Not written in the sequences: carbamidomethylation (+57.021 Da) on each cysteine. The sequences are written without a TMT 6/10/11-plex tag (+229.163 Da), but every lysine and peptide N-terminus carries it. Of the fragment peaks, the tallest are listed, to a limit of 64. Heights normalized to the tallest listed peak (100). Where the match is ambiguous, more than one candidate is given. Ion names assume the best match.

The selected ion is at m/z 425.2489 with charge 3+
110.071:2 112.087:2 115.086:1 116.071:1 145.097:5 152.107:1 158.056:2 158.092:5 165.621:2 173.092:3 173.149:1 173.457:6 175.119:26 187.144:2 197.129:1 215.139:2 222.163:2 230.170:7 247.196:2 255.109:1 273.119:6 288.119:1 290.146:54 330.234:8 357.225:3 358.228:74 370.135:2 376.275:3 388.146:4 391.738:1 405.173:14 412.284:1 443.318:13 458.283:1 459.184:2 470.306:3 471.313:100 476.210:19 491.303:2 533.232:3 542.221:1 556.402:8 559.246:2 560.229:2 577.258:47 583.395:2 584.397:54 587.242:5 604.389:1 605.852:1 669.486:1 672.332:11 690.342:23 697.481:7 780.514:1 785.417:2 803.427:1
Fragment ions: 175.119 y1; 290.146 y2; 405.173 y3; 476.210 y4; 577.258 y5; 690.342 y6; 803.427 y7; 358.228 b1; 471.313 b2; 584.397 b3; 697.481 b4; 158.092 y1-NH3; 273.119 y2-NH3; 388.146 y3-NH3; 459.184 y4-NH3; 559.246 y5-H2O; 560.229 y5-NH3; 672.332 y6-H2O; 785.417 y7-H2O; 780.514 b5-H2O; 330.234 a1; 443.318 a2; 556.402 a3; 669.486 a4; 145.097 internal-TA-CO; 173.092 internal-TA; 187.144 internal-LT-CO; 197.129 internal-LT-H2O; 215.139 internal-LT; 288.119 internal-TAD; 112.087 imm(R-NH3); 230.170 tag ion
Suggested sequence: QLLLTADDR
Reliability: near certain
Mods: only the fixed ones; Formula: C52[13C]4H97N14[15N]O18; Calculated mass: 1272.7241 Da; Error: +0.6 ppm; Share of listed intensity explained: 91%; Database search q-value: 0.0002; Protein: Fructose-bisphosphate aldolase A (ALDOA, P04075); Taxon: Homo sapiens; Measured neutral mass: 1272.725 Da; Order not fixed by the main ion series: none

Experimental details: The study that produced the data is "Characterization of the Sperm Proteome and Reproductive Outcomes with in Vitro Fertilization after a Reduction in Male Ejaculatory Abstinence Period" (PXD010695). The sample was obtained from Homo sapiens. Recorded for this sample: material: sperm from semen; clinical group: normal. enzyme=trypsin. Fragmentation by HCD; spectra measured on Orbitrap Fusion.